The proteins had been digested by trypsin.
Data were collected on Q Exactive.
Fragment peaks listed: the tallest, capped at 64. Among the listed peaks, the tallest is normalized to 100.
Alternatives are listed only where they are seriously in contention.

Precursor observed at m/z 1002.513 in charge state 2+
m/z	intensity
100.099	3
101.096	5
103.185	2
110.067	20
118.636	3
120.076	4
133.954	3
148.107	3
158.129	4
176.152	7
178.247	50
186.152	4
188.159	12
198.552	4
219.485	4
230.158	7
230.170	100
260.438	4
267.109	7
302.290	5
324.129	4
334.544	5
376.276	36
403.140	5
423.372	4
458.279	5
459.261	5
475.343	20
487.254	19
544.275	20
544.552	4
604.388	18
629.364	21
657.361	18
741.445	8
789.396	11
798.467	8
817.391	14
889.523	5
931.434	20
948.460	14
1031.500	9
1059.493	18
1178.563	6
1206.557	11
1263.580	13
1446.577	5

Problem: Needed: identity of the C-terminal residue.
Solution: Lysine, written K.

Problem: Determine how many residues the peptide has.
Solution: A total of 13 residues.

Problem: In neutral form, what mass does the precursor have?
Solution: 2003.011 Da, where the mass equals 2 times (m/z − 1.00728).

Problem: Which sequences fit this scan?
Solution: [TMT6plex]-PC[Carbamidomethyl]GLC[Carbamidomethyl]NQFGHEVK[TMT6plex]
Conf.: 99%

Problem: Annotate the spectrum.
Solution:
| m/z | ion |
|---|---|
| 376.276 | y(1)+ |
| 475.343 | y(2)+ |
| 604.388 | y(3)+ |
| 741.445 | y(4)+ |
| 798.467 | y(5)+ |
| 487.254 | b(2)+ |
| 544.275 | b(3)+ |
| 657.361 | b(4)+ |
| 817.391 | b(5)+ |
| 931.434 | b(6)+ |
| 1059.493 | b(7)+ |
| 1206.557 | b(8)+ |
| 1263.580 | b(9)+ |
| 459.261 | a(2)+ |
| 629.364 | a(4)+ |
| 789.396 | a(5)+ |
| 1031.500 | a(7)+ |
| 1178.563 | a(8)+ |
| 324.129 | int GHE |
| 403.140 | int C[Carbamidomethyl]NQ |
| 230.170 | intact tag |